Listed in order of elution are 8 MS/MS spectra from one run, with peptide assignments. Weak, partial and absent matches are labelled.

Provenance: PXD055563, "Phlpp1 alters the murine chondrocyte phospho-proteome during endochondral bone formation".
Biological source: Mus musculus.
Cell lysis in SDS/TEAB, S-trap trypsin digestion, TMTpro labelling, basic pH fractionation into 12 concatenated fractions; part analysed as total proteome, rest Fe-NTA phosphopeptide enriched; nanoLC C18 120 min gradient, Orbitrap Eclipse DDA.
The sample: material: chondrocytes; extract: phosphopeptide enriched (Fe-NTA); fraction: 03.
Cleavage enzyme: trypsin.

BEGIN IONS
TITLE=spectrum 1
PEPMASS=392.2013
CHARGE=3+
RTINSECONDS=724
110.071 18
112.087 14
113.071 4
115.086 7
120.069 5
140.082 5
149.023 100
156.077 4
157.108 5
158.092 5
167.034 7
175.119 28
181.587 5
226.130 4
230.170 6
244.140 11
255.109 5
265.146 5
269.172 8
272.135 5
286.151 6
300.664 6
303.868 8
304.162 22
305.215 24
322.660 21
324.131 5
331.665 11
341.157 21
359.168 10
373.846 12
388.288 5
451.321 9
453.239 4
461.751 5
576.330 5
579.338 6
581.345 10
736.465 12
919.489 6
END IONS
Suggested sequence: unassigned

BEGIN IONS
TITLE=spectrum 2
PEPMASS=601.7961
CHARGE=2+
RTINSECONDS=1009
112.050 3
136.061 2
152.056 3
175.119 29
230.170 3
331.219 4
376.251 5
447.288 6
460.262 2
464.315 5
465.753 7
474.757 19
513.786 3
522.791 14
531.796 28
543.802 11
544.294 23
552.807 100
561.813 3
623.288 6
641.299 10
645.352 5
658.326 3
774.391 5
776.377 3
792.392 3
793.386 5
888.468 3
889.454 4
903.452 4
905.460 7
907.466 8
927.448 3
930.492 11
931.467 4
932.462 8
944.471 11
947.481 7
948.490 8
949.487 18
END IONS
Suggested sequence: (+304.21)-AAS(+79.97)EERR
Confidence in the match: 0.70
Matched peaks: y1 (175.119), y2 (331.219), b1 (376.251), b2 (447.288), y3 (460.262), b6-H3PO4++ (465.753), prec-H3PO4++ (552.807), b4-H3PO4 (645.352), y5-H3PO4 (658.326), b5-H3PO4 (774.391), b6-H3PO4 (930.492)

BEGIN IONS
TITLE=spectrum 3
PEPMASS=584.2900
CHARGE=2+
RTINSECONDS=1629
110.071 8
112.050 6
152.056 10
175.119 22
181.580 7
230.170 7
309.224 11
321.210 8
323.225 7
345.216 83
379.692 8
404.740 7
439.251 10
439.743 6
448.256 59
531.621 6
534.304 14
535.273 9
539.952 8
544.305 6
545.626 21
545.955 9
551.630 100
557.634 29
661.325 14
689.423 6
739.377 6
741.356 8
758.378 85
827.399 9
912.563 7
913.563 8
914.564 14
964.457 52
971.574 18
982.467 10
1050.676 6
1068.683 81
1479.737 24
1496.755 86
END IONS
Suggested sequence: (+304.21)-T(+79.97)FSSVSR
Confidence in the match: 0.35
Could also be: (+304.21)-TFS(+79.97)SVSR [0.15]
The doubt is over which residue is modified.
Matched peaks under the best match: y1 (175.119), y4 (448.256), y5 (535.273)

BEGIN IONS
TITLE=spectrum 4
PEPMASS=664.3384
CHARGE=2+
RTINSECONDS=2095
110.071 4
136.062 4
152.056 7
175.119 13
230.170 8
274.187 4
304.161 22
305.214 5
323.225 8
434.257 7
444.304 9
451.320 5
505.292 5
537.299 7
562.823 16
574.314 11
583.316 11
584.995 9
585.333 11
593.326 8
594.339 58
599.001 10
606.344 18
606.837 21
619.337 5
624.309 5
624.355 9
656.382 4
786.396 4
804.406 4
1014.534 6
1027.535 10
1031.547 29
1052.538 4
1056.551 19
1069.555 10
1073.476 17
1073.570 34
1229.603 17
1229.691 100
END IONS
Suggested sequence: (+304.21)-EAS(+79.97)PDRIR
Confidence in the match: 0.60
Could also be: (+304.21)-AES(+79.97)PDLRR [0.20]
Different peptides fit this precursor.
Matched peaks under the best match: y1 (175.119), tag ion (305.214), b1 (434.257), y3 (444.304), b2 (505.292), b3-H3PO4 (574.314), y5 (656.382), b5-H3PO4 (786.396)

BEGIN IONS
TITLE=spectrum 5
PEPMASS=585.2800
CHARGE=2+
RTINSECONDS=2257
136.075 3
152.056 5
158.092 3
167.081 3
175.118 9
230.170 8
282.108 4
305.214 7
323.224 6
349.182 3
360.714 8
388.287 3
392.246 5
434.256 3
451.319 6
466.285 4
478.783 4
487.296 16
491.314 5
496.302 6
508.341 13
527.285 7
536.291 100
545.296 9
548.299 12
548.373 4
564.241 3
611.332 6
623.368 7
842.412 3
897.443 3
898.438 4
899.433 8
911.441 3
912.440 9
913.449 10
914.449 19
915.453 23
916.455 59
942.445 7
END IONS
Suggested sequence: (+304.21)-SVSY(+79.97)SSR
Confidence in the match: 0.25
Could also be: (+304.21)-SVS(+79.97)YSSR [0.10]
The doubt is over which residue is modified.
Matched peaks under the best match: immonium Y (136.075), y1-NH3 (158.092), y1 (175.118), tag ion (305.214), y3 (349.182), b1 (392.246), b2 (491.314), prec-H3PO4++ (536.291)

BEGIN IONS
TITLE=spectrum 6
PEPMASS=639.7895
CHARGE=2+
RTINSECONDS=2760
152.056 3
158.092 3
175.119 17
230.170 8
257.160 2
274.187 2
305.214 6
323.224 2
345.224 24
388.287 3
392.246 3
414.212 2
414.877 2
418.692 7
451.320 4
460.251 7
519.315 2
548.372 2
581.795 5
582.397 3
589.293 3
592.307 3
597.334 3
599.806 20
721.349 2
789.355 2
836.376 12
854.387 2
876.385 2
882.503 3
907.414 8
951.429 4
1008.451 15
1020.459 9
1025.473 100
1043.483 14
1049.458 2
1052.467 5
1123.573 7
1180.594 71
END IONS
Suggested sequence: no confident match

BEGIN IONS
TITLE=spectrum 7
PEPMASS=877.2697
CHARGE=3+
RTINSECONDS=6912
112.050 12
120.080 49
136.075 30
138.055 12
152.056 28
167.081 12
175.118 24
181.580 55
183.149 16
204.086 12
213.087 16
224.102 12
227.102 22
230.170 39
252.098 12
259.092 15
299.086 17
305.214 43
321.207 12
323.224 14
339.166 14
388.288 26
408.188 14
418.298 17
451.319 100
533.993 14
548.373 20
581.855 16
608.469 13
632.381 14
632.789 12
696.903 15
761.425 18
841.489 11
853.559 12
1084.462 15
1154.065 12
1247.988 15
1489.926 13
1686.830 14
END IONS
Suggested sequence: no peptide assigned

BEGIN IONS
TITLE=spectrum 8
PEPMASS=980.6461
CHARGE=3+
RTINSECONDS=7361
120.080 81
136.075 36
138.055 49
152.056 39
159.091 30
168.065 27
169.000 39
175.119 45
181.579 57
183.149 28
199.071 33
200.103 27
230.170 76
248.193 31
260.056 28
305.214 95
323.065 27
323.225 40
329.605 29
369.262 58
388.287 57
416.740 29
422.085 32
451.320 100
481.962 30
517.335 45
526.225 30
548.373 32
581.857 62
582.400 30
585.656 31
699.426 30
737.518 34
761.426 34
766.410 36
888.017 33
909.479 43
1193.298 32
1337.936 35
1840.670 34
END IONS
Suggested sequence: unknown